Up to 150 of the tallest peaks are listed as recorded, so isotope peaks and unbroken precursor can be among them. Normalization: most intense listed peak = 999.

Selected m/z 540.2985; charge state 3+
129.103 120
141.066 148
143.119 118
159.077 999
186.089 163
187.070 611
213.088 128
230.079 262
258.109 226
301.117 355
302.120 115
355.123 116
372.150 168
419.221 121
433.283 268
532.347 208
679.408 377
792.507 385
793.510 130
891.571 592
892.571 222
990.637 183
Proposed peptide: DAAANDAVVLFVGTKK (prob. 99%)
Modified residues: none
Formula: C72H119N19O23
Calculated mass: 1617.8726 Da
Share of listed intensity explained: 90%
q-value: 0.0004
From protein: Small ribosomal subunit protein uS2 (rpsB, Q04HW3)
Position in protein: 59-74
Peaks accounted for:
y4 433.283
y5 532.347
y6 679.408
y7 792.507
y8 891.571
y9 990.637
b2 187.070
b3 258.109
y1-H2O 129.103
a2 159.077
int AN 186.089
int ND 230.079
int AND 301.117
int AAND 372.150
int AND+i 302.120
y7+i 793.510
y8+i 892.571

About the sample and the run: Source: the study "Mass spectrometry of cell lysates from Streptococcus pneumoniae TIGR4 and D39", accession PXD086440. Organisms in this study: Streptococcus pneumoniae TIGR4 and Streptococcus pneumoniae D39. For digestion, trypsin was used. Spectra were acquired by HCD fragmentation; the instrument was Q Exactive HF.